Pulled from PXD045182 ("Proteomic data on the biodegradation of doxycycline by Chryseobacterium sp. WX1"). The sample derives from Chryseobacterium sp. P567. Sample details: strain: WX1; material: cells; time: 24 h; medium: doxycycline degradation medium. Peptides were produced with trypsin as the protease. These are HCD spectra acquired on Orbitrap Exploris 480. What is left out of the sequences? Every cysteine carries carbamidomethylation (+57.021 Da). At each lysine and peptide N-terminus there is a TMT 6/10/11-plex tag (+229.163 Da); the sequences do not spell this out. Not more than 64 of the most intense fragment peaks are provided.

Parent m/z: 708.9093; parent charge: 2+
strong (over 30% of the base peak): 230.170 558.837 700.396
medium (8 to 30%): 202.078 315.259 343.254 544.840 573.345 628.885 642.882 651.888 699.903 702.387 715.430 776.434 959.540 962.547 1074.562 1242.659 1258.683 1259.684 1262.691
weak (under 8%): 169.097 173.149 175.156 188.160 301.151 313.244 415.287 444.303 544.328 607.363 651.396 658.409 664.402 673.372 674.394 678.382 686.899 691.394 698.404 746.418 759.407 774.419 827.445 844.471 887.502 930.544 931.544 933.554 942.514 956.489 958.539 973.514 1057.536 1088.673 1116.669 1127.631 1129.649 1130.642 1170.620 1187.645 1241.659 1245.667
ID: LTEEGKPAN (almost certain, 99%)
Mods: only the fixed ones
Chemical formula: C56[13C]8H107N13[15N]2O20
Calculated monoisotopic mass: 1415.8026 Da
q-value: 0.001
Source protein: Elongation factor Ts (tsf, A0A1Z3W582)
Neutral mass: 1415.804 Da
Fragment ions: int PA = 169.097, cleaved tag = 230.170, y3 = 301.151, a1 = 315.259, b1 = 343.254, int GK = 415.287, b2 = 444.303, int EGK = 544.328, b6 2+ = 558.837, b3 = 573.345, b7 2+ = 607.363, b8 2+ = 642.882, y4 = 658.409, int EEGK = 673.372, a4 = 674.394, y5-NH3 = 698.404, prec-H2O 2+ = 699.903, prec-NH3 2+ = 700.396, b4 = 702.387, y5 = 715.430, b5 = 759.407, y6-NH3 = 827.445, y6 = 844.471, y7-NH3 = 956.489, y7 = 973.514, y8-NH3 = 1057.536, y8 = 1074.562, a6 = 1088.673, b6 = 1116.669